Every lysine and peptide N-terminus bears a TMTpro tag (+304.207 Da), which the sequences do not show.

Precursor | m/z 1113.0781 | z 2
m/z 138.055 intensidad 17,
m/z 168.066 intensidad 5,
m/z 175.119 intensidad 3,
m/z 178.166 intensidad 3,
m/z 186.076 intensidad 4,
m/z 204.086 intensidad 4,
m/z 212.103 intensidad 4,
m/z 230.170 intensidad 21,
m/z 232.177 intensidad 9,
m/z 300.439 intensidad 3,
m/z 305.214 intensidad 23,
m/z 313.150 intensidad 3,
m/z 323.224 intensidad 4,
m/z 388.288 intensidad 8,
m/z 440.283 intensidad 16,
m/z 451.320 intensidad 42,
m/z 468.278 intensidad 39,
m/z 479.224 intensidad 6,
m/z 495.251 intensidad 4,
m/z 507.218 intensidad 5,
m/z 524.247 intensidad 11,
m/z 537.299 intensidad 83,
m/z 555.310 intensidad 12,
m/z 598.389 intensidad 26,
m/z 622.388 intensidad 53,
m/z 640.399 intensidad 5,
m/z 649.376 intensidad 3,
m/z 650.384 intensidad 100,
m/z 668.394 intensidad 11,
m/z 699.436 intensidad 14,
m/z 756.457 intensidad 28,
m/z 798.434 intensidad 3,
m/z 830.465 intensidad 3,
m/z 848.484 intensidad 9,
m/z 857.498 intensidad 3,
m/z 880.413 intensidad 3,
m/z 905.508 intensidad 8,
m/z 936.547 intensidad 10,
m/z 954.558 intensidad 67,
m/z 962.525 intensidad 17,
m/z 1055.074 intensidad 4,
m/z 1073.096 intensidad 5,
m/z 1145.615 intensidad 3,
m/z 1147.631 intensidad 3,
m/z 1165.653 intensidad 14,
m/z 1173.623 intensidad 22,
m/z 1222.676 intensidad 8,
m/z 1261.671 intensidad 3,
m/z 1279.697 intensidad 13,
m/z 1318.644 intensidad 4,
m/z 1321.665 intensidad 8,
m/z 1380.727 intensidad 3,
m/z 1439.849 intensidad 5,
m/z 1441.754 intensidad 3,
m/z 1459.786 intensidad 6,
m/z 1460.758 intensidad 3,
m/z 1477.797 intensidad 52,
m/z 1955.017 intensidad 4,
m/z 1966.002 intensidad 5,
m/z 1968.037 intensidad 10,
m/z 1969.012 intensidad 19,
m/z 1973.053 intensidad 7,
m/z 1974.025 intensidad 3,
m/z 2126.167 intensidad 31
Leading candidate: YS(+79.97)IPTGGPNPTGTFK (moderate, 75%); alternatively YSIPT(+79.97)GGPNPTGTFK (very low, 25%)
The peaks do not settle the modification site.
From protein: Isoform 6 of Titin (TTN, Q8WZ42-6) | Measured neutral mass: 2224.142 Da
Peak labels for the leading candidate: 212.103 is int PN, 305.214 is whole tag, 313.150 is int NPT, 440.283 is a1, 451.320 is y1, 468.278 is b1, 524.247 is int PTGGPN, 537.299 is b2-H3PO4, 598.389 is y2, 650.384 is b3-H3PO4, 699.436 is y3, 756.457 is y4, 848.484 is b5-H3PO4, 857.498 is y5, 905.508 is b6-H3PO4, 936.547 is y6-H2O, 954.558 is y6, 962.525 is b7-H3PO4, 1165.653 is y8, 1173.623 is b9-H3PO4, 1222.676 is y9, 1279.697 is y10, 1459.786 is y12-H2O, 1460.758 is y12-NH3, 1477.797 is y12

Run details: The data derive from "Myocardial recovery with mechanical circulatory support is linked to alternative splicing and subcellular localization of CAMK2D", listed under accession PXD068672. Material from Homo sapiens was analysed. Conditions of this sample: material: left ventricular myocardium. Peptides were generated by digestion with trypsin. Measurements were performed with Q Exactive HF-X as the instrument. Charge deconvolution was applied to those fragments whose charge was readable.